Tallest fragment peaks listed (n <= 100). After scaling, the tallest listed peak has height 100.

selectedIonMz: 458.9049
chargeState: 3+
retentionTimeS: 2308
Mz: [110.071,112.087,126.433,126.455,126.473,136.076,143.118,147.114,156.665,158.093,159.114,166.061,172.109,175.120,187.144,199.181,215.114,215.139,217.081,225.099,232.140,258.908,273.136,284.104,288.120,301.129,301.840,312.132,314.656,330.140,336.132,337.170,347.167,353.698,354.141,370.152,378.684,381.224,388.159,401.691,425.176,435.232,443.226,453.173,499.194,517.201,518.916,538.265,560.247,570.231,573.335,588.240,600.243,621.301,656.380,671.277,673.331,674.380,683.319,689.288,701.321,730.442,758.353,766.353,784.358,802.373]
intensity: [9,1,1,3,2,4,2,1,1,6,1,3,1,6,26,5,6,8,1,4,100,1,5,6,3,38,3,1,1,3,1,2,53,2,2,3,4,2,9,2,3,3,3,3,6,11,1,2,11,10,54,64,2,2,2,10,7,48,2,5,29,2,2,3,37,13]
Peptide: YHSEAITLLDGR
Reliability: 0.99
Modifications: none; Molecular formula: C60H95N17O20; Calculated mass: 1373.6939 Da; Explained intensity: 88%; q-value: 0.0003; Precursor neutral mass: 1373.693 Da; Stretches of unproven order: Y1-H2
Peaks accounted for: [(175.120, "y1 +R"), (232.140, "y2 +G"), (347.167, "y3 +D"), (573.335, "y5 +LL"), (674.380, "y6 +T"), (301.129, "b2 +YH"), (388.159, "b3 +S"), (517.201, "b4 +E"), (588.240, "b5 +A"), (701.321, "b6 +I"), (802.373, "b7 +T"), (401.691, "b7(2+)"), (158.093, "y1-17"), (215.114, "y2-17"), (330.140, "y3-17"), (443.226, "y4-17"), (656.380, "y6-18"), (370.152, "b3-18"), (499.194, "b4-18"), (570.231, "b5-18"), (683.319, "b6-18"), (784.358, "b7-18"), (273.136, "a2"), (560.247, "a5"), (673.331, "a6"), (187.144, "int. IT-28"), (215.139, "int. IT"), (217.081, "int. SE"), (225.099, "int. HS"), (288.120, "int. SEA"), (336.132, "int. HSE-18"), (354.141, "int. HSE"), (425.176, "int. HSEA"), (110.071, "imm H"), (112.087, "imm R-17"), (136.076, "imm Y")]

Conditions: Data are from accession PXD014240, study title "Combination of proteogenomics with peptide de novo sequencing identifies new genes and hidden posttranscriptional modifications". Organism(s): Sordaria macrospora. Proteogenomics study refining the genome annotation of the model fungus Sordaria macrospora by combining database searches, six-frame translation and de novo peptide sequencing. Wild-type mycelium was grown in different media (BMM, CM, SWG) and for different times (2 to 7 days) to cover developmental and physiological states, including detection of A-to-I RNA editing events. Proteins were cut into peptides with trypsin.